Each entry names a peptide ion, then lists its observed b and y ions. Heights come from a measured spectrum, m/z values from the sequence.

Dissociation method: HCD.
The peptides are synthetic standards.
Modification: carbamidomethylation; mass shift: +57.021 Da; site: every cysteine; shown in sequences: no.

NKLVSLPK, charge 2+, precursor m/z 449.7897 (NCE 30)
147.113	9	y1
243.145	22	b2
244.166	100	y2
356.229	19	b3
357.250	6	y3
392.768	16	y7^2
444.282	18	y4
455.298	5	b4
542.330	5	b5
543.350	48	y5
655.414	14	b6
656.434	83	y6
784.529	4	y7

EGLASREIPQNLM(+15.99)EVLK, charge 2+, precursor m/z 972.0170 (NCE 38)
147.113	35	y1
187.071	9	b2
260.197	33	y2
300.155	9	b3
359.265	9	y3
428.730	2	b8^2
488.308	5	y4
541.285	6	b10^2
598.307	18	b11^2
614.326	11	b6
635.343	5	y5
654.849	9	b12^2
728.367	3	b13^2
743.368	42	b7
856.452	100	b8
953.505	2	b9
1081.564	21	b10
1195.607	28	b11
1308.691	9	b12
1455.726	2	b13
1584.769	3	b14

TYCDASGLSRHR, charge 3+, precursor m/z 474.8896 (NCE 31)
175.119	9	y1
265.118	5	b2
278.159	1	y4^2
312.178	2	y2
334.701	1	y5^2
363.212	1	y6^2
406.728	3	y7^2
425.149	1	b3
442.246	25	y8^2
468.279	1	y3
499.760	23	y9^2
540.176	1	b4
579.775	100	y10^2
661.307	10	y11^2
725.417	1	y6
812.449	1	y7
998.513	1	y9

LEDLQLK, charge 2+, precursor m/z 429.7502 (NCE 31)
147.113	33	y1
243.134	29	b2
260.197	23	y2
358.161	11	b3
388.255	13	y3
501.340	27	y4
599.304	5	b5
616.366	100	y5
745.409	100	y6

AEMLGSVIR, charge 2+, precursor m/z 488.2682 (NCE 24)
175.119	3	y1
201.087	57	b2
288.203	3	y2
322.708	2	y6^2
332.127	37	b3
387.271	4	y3
388.228	18	y7^2
445.212	6	b4
452.750	2	y8^2
474.303	10	y4
502.233	1	b5
531.325	100	y5
589.265	1	b6
644.409	53	y6
775.449	66	y7
904.492	1	y8

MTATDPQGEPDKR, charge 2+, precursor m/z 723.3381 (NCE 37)
175.119	25	y1
233.095	17	b2
303.214	100	y2
463.738	21	y8^2
515.294	27	y4
701.358	25	y6
926.469	57	y8

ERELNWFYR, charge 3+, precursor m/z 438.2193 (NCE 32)
175.119	41	y1
243.129	3	y3^2
286.151	8	b2
338.182	100	y2
415.194	18	b3
485.251	77	y3
528.278	21	b4
592.304	3	y8^2
642.321	50	b5
671.330	26	y4
785.373	4	y5
828.400	6	b6

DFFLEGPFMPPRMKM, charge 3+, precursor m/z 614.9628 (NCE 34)
150.058	12	y1
263.103	35	b2
278.153	2	y2
380.204	10	y6^2
410.171	17	b3
445.724	2	y7^2
523.255	3	b4
565.295	2	y4
567.785	11	y9^2
596.295	16	y10^2
660.817	12	y11^2
662.348	9	y5
717.359	9	y12^2
717.847	7	b12^2
759.400	100	y6
790.893	8	y13^2
890.441	16	y7
1037.509	6	y8
1134.562	5	y9
1191.583	6	y10
1320.626	2	y11

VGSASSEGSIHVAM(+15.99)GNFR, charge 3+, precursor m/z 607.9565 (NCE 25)
157.097	22	b2
175.119	1	y1
244.129	14	b3
315.166	6	b4
322.187	1	y2
356.166	1	y6^2
402.198	3	b5
405.700	1	y7^2
436.230	1	y3
474.229	6	y8^2
489.230	1	b6
493.252	2	y4
506.738	3	b11^2
530.771	2	y9^2
556.273	6	b12^2
574.287	2	y10^2
591.791	1	b13^2
602.798	25	y11^2
618.273	1	b7
640.287	3	y5
665.309	1	b14^2
667.320	18	y12^2
675.294	1	b8
710.836	48	y13^2
711.324	42	y6
754.352	100	y14^2
789.870	33	y15^2
810.393	6	y7
824.375	4	b17^2
833.386	50	y16^2
861.897	84	y17^2
875.411	1	b10
947.452	5	y8
1012.469	1	b11
1060.536	1	y9
1147.568	1	y10
1204.589	1	y11
1333.632	1	y12
1420.664	1	y13